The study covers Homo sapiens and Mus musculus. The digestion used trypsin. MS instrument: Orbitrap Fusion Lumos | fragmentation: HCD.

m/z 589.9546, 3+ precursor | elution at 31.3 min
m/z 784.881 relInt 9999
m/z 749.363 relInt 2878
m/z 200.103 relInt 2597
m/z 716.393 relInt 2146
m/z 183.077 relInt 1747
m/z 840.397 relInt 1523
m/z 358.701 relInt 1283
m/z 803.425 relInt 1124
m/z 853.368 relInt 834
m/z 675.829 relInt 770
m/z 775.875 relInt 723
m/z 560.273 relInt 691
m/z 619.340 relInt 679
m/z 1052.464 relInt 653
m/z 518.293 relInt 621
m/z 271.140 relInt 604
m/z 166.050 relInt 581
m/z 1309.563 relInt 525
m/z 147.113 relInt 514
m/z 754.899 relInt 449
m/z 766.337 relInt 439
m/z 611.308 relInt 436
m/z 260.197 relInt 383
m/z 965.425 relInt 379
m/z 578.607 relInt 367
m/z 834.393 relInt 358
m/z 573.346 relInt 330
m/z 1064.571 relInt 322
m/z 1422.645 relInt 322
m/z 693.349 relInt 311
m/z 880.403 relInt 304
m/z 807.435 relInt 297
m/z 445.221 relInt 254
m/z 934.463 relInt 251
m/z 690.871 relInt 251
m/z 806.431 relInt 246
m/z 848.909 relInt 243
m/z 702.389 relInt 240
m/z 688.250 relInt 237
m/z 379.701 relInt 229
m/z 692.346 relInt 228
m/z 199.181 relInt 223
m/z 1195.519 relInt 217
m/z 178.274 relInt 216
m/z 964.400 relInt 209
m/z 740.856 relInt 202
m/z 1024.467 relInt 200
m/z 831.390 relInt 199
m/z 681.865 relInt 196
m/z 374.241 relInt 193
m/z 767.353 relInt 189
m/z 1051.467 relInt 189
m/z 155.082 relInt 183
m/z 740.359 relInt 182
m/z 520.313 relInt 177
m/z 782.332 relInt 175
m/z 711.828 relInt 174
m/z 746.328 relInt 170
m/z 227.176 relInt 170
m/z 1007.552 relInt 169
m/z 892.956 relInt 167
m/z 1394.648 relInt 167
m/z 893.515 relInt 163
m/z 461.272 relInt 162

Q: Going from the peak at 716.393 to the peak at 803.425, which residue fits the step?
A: Observed difference: 87.032. Matching residue: serine (S). Residue mass: 87.032.

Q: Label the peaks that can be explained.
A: y1 (147.113); y2 (260.197); y3 (374.241); y4 (461.272); y5 (518.293); y6 (619.340); y7 (716.393); y7++ (358.701); y8 (803.425); y9 (934.463); y11++ (611.308); y12++ (675.829); y13++ (749.363); y14++ (784.881); y15++ (848.909); b2 (200.103); b3 (271.140); b7 (834.393); b8 (965.425); b9 (1052.464); y13-H2O++ (740.359); y13-NH3++ (740.856); y14-H2O++ (775.875); y15-NH3++ (840.397); b2-NH3 (183.077); b14-NH3++ (746.328); a9 (1024.467)

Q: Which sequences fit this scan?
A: AQAFERMMSPTGSNLK (prob. 99%)

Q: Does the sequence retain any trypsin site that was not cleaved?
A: Yes: after R6 (1 in all).

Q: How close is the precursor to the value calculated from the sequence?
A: From the calculated m/z, 589.9554, an error of -1.4 ppm follows.

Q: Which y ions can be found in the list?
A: y1, y2, y3, y4, y5, y6, y7, y8, y9, y11, y12, y13, y14 and y15.

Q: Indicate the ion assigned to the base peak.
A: What appears at m/z 784.881 is y14++, namely the last 14 residues (AFERMMSPTGSNLK), charge 2+.